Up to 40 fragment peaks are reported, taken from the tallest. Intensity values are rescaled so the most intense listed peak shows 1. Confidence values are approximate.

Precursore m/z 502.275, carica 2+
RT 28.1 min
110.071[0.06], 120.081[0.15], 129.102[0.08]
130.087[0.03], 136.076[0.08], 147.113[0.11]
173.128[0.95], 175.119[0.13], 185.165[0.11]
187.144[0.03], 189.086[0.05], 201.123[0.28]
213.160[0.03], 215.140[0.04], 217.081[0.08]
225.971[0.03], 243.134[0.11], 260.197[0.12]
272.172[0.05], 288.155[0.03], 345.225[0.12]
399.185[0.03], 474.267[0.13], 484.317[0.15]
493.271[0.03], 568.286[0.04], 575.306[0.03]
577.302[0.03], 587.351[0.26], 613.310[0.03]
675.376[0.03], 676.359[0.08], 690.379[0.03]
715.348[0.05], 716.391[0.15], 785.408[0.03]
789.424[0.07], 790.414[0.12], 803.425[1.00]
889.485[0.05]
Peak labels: 175.119 -> y1 +R, 345.225 -> y3 +GI, 474.267 -> y4 +E, 587.351 -> y5 +L, 716.391 -> y6 +E, 803.425 -> y7 +S, 201.123 -> b2 +SL, 288.155 -> b3 +S, 785.408 -> y7-H2O, 399.185 -> b4-H2O, 173.128 -> a2, 493.271 -> p-H2O²⁺, 189.086 -> internal SE-CO, 215.140 -> internal EL-CO, 217.081 -> internal SE, 243.134 -> internal EL
Top hit: SLSELEGIR
ID confidence: firm, 99%
Modified residues: none | Elemental formula: C42H74N12O16 | Calculated mass: 1002.5346 Da | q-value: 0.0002

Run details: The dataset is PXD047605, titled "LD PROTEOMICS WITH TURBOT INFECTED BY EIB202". Organism(s): Scophthalmus maximus. Sample details: material: liver lipid droplets; time: 48 hours post-injection; treatment: PBS injection (control). Proteins were subjected to digestion with trypsin. Instrument used: Q Exactive HF. Fragmentation used: HCD.